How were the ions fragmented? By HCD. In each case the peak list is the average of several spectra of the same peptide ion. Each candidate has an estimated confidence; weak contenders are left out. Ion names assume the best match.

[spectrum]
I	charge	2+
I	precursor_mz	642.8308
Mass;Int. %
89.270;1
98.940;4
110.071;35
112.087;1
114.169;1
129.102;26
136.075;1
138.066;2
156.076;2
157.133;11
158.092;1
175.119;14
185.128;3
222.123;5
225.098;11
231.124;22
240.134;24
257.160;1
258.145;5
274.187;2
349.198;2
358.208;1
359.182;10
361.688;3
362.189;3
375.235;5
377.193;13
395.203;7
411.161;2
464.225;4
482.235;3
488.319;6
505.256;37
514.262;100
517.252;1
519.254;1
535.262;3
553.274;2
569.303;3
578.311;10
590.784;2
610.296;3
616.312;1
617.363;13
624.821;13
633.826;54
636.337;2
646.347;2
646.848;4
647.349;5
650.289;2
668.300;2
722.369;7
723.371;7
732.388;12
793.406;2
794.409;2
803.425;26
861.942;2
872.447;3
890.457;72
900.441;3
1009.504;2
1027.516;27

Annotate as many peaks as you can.
110.071 = Imm-H, 112.087 = Imm-R-NH3, 158.092 = y1-NH3, 175.119 = y1, 225.098 = internal-HS, 240.134 = b2-H2O, 257.160 = y2-NH3, 258.145 = b2, 274.187 = y2, 358.208 = y3-NH3, 375.235 = y3, 377.193 = b3-H2O, 395.203 = b3, 411.161 = internal-HSAD, 464.225 = b4-H2O, 482.235 = b4, 488.319 = y4, 505.256 = y9-H2O 2+, 514.262 = y9 2+, 535.262 = b5-H2O, 553.274 = b5, 569.303 = y10-H2O 2+, 578.311 = y10 2+, 617.363 = y5, 633.826 = precursor-H2O 2+, 650.289 = b6-H2O, 668.300 = b6, 732.388 = y6, 803.425 = y7, 872.447 = y8-H2O, 890.457 = y8, 1009.504 = y9-H2O, 1027.516 = y9

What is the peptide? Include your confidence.
1. EKHSADEITVR	firm

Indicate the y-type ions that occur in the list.
y1, y2, y3, y4, y5, y6, y7, y8, y9 and y10.

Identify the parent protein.
FMN-dependent NADH:quinone oxidoreductase (azoR, P41407), residues 31 to 41.